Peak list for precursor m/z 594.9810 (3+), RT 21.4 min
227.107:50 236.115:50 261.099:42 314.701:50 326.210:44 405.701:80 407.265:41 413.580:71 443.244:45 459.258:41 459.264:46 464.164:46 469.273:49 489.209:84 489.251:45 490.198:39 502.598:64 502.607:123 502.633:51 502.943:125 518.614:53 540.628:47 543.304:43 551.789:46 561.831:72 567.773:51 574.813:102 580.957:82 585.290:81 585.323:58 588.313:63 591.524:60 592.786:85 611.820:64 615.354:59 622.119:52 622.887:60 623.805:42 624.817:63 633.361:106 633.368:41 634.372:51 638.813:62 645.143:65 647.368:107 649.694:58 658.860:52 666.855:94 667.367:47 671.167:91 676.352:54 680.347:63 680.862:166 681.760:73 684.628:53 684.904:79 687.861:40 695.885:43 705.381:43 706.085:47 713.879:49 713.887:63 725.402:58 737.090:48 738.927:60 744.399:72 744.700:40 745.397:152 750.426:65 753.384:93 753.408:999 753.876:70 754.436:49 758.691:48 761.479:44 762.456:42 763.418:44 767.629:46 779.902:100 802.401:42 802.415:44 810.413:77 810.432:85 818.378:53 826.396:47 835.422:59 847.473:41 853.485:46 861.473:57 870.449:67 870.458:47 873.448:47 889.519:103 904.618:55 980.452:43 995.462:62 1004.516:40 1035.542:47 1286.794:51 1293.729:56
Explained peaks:
mz,ion
407.265,y3
490.198,b4
502.607,y12 3+
502.943,y12 3+ isotope
615.354,y5-H2O
633.361,y5
647.368,y10 2+
695.885,y11-H2O 2+
744.399,y12-H2O 2+
753.408,y12 2+
810.432,y13 2+
889.519,y7
1293.729,y10
Best match: YNPDFEKQKPEFLK
ID confidence: 0.90
Modifications: none
Molecular formula: C84H123N19O24
Monoisotopic mass: 1781.8988 Da
Precursor mass error: +12.5 ppm
Bonds covered: 6 of 13
Protein's organism: Mus musculus

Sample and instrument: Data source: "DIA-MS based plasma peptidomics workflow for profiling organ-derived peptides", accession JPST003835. Species: Mus musculus. Sample conditions: material: liver; extract: endogenous peptide extract. Peptides analyzed as is, no protease digest. Recorded on timsTOF HT.